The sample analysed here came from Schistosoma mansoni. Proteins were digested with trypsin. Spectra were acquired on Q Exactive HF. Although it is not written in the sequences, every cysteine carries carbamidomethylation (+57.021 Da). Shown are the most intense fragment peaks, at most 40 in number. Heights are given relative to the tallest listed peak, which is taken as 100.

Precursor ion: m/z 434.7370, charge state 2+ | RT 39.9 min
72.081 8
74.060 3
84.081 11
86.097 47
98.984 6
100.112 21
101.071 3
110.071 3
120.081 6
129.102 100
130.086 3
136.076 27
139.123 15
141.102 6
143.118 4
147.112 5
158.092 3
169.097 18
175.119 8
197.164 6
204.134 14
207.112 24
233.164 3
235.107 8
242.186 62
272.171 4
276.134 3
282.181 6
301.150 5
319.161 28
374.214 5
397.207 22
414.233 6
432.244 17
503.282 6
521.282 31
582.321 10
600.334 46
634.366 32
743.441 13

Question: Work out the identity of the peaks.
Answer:
175.119,y1 +R
374.214,y3 +QA
521.282,y4 +F
634.366,y5 +I
235.107,b2 +AY
158.092,y1-NH3
207.112,a2
86.097,immonium L/I
101.071,immonium Q
120.081,immonium F
136.076,immonium Y

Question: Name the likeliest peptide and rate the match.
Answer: AYIFQAR, probability 95%